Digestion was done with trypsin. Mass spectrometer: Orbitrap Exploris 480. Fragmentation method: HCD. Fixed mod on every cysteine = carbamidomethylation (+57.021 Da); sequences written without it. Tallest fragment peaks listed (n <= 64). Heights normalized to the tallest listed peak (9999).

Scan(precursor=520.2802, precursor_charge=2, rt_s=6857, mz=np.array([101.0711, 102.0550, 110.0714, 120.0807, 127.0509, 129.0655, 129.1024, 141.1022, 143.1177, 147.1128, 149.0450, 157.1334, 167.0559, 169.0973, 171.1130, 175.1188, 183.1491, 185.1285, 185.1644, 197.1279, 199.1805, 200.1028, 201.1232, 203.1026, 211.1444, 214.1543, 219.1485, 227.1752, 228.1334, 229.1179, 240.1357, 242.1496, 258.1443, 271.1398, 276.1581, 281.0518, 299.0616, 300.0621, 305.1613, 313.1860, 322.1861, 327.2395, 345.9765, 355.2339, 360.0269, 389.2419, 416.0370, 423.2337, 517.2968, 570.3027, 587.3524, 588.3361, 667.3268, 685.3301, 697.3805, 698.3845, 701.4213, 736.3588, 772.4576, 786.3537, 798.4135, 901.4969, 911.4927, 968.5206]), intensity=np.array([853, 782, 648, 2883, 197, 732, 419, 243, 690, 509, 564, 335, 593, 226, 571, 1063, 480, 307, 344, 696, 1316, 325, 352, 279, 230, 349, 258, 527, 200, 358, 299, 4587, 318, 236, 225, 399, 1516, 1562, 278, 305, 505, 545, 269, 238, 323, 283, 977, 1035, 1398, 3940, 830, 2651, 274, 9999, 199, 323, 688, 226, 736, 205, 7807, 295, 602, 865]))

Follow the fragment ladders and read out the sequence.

The precursor's neutral mass is 1038.546 Da, given m/z 520.2802 and charge 2+.

y ladder, starting at 19.018 for water plus a proton, read from the C-terminus:
y1 175.1188: +156.1010 = R
y2 322.1861: +147.0673 = F
y3 423.2337: +101.0476 = T
y4 570.3027: +147.0690 = F
y5 685.3301: +115.0274 = D
y6 798.4135: +113.0834 = L/I
y7 911.4927: +113.0792 = L/I
y8 968.5206: +57.0279 = G
From: last y ion; to: whole peptide (MH+); difference: 71.03 = A

The b-ion series, read from the N-terminus, with a start of 1.007 (one proton):
b 129.0655: +128.0582 = a gap consistent with Q, or A + G
b 242.1496: +113.0841 = L/I
b 355.2339: +113.0843 = L/I

Assigned peptide AGLLDFTFR, theoretical mass 1038.550 Da. The mass differences alone cannot distinguish L from I.

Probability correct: 99%
Marked peaks: a2 at 101.0711; imm(F) at 120.0807; b2 at 129.0655; internal-GL-CO at 143.1177; internal-GL at 171.1130; y1 at 175.1188; internal-LL-CO at 199.1805; internal-LD-CO at 201.1232; a3 at 214.1543; internal-LL at 227.1752; internal-LD at 229.1179; b3 at 242.1496; y2-NH3 at 305.1613; y2 at 322.1861; a4 at 327.2395; b4 at 355.2339; y3 at 423.2337; y4 at 570.3027; y5 at 685.3301; y6 at 798.4135; y7 at 911.4927; y8 at 968.5206
Probably mixed in: GDVQGSIEAIAGALEK (3+), giving y1 at 147.1128; y3 at 389.2419; y5 at 517.2968; y6 at 588.3361; y7 at 701.4213; y8 at 772.4576; y9 at 901.4969